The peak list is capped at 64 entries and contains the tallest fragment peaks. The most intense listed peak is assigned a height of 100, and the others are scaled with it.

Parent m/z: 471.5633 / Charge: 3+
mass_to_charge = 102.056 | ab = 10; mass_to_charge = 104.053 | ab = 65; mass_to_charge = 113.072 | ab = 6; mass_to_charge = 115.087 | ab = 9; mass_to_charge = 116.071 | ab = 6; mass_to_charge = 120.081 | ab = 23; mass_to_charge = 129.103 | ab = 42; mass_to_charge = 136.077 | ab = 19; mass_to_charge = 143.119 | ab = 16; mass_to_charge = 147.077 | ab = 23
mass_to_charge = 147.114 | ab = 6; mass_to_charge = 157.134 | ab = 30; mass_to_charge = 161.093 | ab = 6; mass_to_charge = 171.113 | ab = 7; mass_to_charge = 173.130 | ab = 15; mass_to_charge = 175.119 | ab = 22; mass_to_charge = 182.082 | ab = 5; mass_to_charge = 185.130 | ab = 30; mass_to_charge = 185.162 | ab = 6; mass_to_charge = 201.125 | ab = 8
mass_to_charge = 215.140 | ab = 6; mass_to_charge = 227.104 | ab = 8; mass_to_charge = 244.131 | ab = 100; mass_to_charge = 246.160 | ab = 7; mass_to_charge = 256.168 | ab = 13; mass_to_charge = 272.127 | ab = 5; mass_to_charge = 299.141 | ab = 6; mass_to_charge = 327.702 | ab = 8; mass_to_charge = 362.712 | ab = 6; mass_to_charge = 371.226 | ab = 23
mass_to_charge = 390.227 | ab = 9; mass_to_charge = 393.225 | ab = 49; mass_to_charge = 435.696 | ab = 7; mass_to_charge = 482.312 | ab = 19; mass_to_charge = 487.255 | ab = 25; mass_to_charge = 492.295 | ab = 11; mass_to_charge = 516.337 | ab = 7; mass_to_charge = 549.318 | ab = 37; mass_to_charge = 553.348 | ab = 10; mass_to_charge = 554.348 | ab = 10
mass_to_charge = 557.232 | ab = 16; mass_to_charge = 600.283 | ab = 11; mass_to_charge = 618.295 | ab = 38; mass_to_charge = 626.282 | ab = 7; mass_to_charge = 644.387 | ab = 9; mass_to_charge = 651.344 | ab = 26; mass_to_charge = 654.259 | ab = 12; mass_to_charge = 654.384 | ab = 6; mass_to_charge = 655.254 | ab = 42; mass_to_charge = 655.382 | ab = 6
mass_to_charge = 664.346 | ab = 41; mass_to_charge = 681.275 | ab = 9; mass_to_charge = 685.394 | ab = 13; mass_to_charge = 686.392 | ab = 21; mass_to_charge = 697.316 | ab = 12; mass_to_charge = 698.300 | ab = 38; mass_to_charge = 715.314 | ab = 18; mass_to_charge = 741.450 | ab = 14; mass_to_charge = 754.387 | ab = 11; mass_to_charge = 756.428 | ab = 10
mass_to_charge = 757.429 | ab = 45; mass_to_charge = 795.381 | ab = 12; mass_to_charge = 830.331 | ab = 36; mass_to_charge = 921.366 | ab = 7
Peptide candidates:
#1 KESAAMMDGVFAR (very strong, 99%)
Calculated mass: 1411.6588 Da; Precursor error: +6.5 ppm; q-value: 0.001; Observed mass: 1411.668 Da; Cleavage: one end was not made by the enzyme
Assignments: 102.056 -> imm. E | 104.053 -> imm. M | 120.081 -> imm. F | 175.119 -> y1 | 244.131 -> b5(2+) | 246.160 -> y2 | 272.127 -> internal DGV | 393.225 -> y3 | 487.255 -> b5 | 492.295 -> y4 | 549.318 -> y5 | 600.283 -> b6-H2O | 618.295 -> b6 | 664.346 -> y6 | 795.381 -> y7

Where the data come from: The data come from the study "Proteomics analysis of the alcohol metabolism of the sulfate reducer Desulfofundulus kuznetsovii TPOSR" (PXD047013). Biological source: Desulfofundulus sp. TPOSR. Enzymatic digestion was performed using trypsin. The peptide ions were fragmented by HCD; the mass spectrometer was Orbitrap Exploris 480.